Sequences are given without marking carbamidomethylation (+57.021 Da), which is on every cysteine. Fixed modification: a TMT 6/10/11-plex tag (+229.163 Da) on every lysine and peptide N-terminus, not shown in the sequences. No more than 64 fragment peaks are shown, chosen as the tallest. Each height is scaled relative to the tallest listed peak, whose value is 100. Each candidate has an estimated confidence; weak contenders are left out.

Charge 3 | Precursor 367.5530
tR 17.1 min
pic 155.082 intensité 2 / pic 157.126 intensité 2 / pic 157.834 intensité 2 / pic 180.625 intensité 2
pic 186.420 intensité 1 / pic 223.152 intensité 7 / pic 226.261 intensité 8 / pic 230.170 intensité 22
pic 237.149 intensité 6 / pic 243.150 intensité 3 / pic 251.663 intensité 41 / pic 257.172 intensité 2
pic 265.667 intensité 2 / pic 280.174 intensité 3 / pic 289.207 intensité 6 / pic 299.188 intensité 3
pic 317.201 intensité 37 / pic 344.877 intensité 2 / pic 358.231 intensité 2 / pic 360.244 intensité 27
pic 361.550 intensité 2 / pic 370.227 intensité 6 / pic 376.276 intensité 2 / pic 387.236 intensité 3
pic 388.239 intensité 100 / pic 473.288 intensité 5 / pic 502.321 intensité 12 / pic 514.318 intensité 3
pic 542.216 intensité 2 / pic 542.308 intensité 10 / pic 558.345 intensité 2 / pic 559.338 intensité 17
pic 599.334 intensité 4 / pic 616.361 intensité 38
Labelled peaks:
m/z 155.08: internal-PG
m/z 223.15: y2++
m/z 230.17: cleaved tag
m/z 243.15: y3-NH3++
m/z 251.66: y3++
m/z 280.17: y4++
m/z 289.21: a1+
m/z 317.20: b1+
m/z 360.24: a2+
m/z 361.55: parent-H2O+++
m/z 370.23: b2-H2O+
m/z 376.28: y1+
m/z 388.24: b2+
m/z 502.32: y3+
m/z 514.32: a4+
m/z 542.31: b4+
m/z 559.34: y4+
m/z 599.33: b5+
m/z 616.36: y5+
Likeliest peptide: SAPGGGS(-18.01)K [90%]
Theoretical neutral mass: 1099.6392 Da
Matched intensity: 89%
Bonds covered: 7 of 7
Taxon: Homo sapiens
Measured neutral mass: 1099.637 Da
Stretches of unproven order: none

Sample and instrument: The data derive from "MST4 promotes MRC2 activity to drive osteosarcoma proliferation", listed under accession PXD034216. The sample was taken from Homo sapiens. The sample: strain: SaOS-2; material: osteosarcoma cells; tmt mix: MST4 overexpression and empty vector control, three replicates each. The proteins underwent trypsin digestion. Mass spectrometer: Orbitrap Fusion. Fragmentation method: HCD.